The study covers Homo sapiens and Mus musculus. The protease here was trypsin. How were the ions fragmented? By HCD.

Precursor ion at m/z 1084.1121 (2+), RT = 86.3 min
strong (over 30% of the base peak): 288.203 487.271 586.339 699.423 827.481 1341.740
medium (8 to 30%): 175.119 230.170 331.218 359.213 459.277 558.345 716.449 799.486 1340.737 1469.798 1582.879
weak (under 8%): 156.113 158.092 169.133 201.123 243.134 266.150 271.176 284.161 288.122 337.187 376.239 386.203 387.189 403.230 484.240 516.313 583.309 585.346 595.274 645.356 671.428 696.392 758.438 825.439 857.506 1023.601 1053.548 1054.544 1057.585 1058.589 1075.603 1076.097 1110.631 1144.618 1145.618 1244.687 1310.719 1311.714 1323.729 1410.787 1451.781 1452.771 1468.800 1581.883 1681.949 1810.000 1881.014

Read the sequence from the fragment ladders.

The 2+ precursor at m/z 1084.1121 corresponds to a neutral mass of 2166.210 Da.

y series, C-terminal residue first, counted from water plus a proton (19.018):
y1 175.119: +156.101 = R
y2 288.203: +113.084 = L/I
y3 403.230: +115.027 = D
y4 516.313: +113.083 = L/I
y5 645.356: +129.043 = E
y6 758.438: +113.082 = L/I
y7 857.506: +99.068 = V
y9 1057.585: +200.079 = a gap that may be A + E (this step gives no order)
y10 1144.618: +87.033 = S
y12 1340.737: +196.119 = a gap that may be P + V (this step gives no order)
y13 1468.800: +128.063 = Q
y14 1581.883: +113.083 = L/I
Taking the last y ion from MH+ leaves 585.33 = a gap (residues unknown)

For the b series, read from the N-terminus and start from a proton (1.007):
b1 359.213: +358.206 = E with the terminal +229.16
b2 487.271: +128.058 = Q
b3 586.339: +99.068 = V
b4 699.423: +113.084 = L/I
b5 827.481: +128.058 = Q
b7 1023.601: +196.120 = a gap that may be P + V (this step gives no order)
b8 1110.631: +87.030 = S
b10 1310.719: +200.088 = a gap that may be A + E (this step gives no order)

The steps fix (+229.16)-EQVLQ<gap 196.120>S<gap 200.088>VLELDLR, where a mass stands for residues that they leave open. Each L may be isoleucine.

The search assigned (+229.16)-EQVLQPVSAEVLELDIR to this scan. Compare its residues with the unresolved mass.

PV accounts for the 196.120 gap (calc. 196.121).
AE accounts for the 200.088 gap (calc. 200.080).
Total: 2166.210 Da calculated, 2166.210 Da from the precursor.

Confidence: secure
Peaks accounted for:
- 175.119: y1 +R
- 288.203: y2 +I
- 403.230: y3 +D
- 516.313: y4 +L
- 645.356: y5 +E
- 758.438: y6 +L
- 857.506: y7 +V
- 1057.585: y9 +AE
- 1144.618: y10 +S
- 1340.737: y12 +PV
- 1468.800: y13 +Q
- 1581.883: y14 +L
- 359.213: b1 +(+229.16)-E
- 487.271: b2 +Q
- 586.339: b3 +V
- 699.423: b4 +L
- 827.481: b5 +Q
- 1023.601: b7 +PV
- 1110.631: b8 +S
- 1310.719: b10 +AE
- 158.092: y1-NH3
- 271.176: y2-NH3
- 386.203: y3-NH3
- 1451.781: y13-NH3
- 331.218: a1
- 459.277: a2
- 558.345: a3
- 671.428: a4
- 799.486: a5
- 1075.603: prec-NH3++
- 243.134: internal-LE
- 266.150: internal-PVS-H2O
- 284.161: internal-PVS
- 387.189: internal-VSAE
- 484.240: internal-PVSAE
- 583.309: internal-PVSAEV
- 230.170: tag ion
- 1058.589: y9 13C
- 1076.097: prec-NH3++ 13C
- 1145.618: y10 13C